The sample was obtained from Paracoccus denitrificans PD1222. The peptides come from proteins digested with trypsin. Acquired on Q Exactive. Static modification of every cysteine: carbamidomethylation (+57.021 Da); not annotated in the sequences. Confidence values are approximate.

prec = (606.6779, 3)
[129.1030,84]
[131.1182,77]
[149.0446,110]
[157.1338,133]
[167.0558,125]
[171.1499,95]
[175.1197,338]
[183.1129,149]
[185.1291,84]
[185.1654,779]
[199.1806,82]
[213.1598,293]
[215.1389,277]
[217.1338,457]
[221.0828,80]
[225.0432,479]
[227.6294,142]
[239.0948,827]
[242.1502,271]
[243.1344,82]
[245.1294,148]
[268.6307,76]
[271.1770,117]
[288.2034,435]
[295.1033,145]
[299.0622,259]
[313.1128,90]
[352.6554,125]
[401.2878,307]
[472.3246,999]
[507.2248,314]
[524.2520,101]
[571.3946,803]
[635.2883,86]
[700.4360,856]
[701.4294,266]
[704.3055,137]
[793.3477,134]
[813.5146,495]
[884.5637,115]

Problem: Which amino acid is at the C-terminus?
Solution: It is arginine (R).

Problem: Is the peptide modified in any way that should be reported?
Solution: No, none.

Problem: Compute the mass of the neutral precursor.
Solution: It comes to 1817.012 Da, via (m/z − 1.00728) × 3.

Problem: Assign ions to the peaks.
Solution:
  175.1197 y1 +R
  288.2034 y2 +I
  401.2878 y3 +L
  472.3246 y4 +A
  571.3946 y5 +V
  700.4360 y6 +E
  813.5146 y7 +L
  884.5637 y8 +A
  213.1598 b2 +LV
  271.1770 y2-NH3
  185.1654 a2
  157.1338 int AL-CO
  185.1291 int AL
  215.1389 int LE-CO
  217.1338 int PF-CO
  243.1344 int LE
  245.1294 int PF
  507.2248 int PFFD

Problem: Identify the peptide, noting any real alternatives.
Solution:
1. LVPFFDQSALEVALIR, 99%

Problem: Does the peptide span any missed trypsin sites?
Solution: Zero missed sites.

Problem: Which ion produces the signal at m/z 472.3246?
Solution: m/z 472.3246: y4, the last 4 residues (ALIR), charge 1+.

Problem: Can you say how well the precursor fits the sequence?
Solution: Against the calculated m/z of 606.6769, the error is +1.7 ppm.